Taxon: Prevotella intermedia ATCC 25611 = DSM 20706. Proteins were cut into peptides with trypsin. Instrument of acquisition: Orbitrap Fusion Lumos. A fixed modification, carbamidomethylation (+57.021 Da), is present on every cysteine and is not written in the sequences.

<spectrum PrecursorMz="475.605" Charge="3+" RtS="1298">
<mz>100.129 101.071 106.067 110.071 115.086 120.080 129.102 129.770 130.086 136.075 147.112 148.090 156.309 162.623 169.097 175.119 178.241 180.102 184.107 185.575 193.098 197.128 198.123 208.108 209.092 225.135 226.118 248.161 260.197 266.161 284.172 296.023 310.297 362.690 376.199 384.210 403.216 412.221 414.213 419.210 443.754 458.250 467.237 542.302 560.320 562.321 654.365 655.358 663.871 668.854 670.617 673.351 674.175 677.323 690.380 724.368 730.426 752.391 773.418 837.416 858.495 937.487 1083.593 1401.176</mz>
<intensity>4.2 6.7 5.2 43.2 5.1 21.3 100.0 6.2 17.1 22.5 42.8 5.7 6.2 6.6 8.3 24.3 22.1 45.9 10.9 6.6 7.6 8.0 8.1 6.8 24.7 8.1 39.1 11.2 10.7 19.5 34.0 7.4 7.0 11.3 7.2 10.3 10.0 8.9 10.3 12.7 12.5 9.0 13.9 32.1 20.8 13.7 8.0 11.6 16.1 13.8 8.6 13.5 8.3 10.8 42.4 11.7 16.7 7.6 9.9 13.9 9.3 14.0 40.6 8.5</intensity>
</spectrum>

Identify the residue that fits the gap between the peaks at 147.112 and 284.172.
Gap of 137.060 observed, consistent with residue mass 137.059 for histidine (H).

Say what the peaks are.
* 147.11 = y1
* 284.17 = y2
* 560.32 = y4
* 730.43 = y6
* 858.50 = y7
* 1083.59 = y9
* 542.30 = y9²⁺
* 129.10 = y1-H2O
* 130.09 = y1-NH3
* 266.16 = y2-H2O
* 562.32 = b10-H2O²⁺
* 414.21 = int YIH
* 101.07 = imm(Q)
* 110.07 = imm(H)
* 136.08 = imm(Y)

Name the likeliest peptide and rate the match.
VNKPQQGIYIHK (0.99)

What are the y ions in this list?
y1, y2, y4, y6, y7 and y9.

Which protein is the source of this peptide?
Cell surface protein (CUB97_05550, A0A2M8M988), residues 1121 to 1132.